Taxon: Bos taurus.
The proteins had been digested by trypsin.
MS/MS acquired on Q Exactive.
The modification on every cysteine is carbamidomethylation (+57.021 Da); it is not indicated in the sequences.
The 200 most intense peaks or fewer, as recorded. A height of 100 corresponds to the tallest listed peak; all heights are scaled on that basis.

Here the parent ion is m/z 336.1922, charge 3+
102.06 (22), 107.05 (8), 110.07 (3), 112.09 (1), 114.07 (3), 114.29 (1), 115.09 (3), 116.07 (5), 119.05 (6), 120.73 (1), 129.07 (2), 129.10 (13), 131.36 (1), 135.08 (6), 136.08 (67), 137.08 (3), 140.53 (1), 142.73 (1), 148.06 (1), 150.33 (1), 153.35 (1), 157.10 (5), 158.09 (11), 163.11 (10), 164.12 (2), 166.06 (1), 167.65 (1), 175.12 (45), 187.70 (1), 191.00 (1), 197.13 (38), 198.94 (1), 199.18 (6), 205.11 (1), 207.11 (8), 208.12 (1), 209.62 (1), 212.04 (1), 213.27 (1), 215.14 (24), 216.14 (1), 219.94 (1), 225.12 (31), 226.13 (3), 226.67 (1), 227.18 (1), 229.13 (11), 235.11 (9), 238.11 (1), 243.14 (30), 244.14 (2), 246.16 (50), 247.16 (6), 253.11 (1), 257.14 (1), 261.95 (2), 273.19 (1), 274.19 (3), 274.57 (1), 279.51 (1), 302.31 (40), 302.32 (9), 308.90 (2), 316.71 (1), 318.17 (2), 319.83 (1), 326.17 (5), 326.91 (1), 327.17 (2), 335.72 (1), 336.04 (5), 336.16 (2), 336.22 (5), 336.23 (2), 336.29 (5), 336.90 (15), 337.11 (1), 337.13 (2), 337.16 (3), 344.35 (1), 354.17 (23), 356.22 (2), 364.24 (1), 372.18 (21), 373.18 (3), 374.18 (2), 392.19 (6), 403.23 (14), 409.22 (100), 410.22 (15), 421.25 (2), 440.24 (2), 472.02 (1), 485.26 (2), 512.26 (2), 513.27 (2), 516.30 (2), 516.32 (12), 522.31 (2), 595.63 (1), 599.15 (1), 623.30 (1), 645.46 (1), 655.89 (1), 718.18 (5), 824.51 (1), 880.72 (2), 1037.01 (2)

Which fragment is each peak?
175.12 -> y1 | 246.16 -> y2 | 409.22 -> y3 | 205.11 -> y3(2+) | 522.31 -> y4 | 243.14 -> b2 | 372.18 -> b3 | 485.26 -> b4 | 158.09 -> y1-NH3 | 229.13 -> y2-NH3 | 392.19 -> y3-NH3 | 225.12 -> b2-H2O | 354.17 -> b3-H2O | 102.06 -> a1 | 215.14 -> a2 | 199.18 -> int. LL-CO | 207.11 -> int. YA-CO | 227.18 -> int. LL | 235.11 -> int. YA | 356.22 -> int. LEL | 112.09 -> immonium R-NH3 | 136.08 -> immonium Y | 137.08 -> immonium Y M+1 | 208.12 -> int. YA-CO M+1 | 216.14 -> a2 M+1 | 226.13 -> b2-H2O M+1 | 244.14 -> b2 M+1 | 247.16 -> y2 M+1 | 373.18 -> b3 M+1 | 410.22 -> y3 M+1

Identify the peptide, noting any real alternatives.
{"ELELLYAR": "99%"}

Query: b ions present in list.
b2, b3 and b4.

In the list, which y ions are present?
y1, y2, y3 and y4.

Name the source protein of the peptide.
Major vault protein (MVP, Q3SYU9), residues 767 to 774.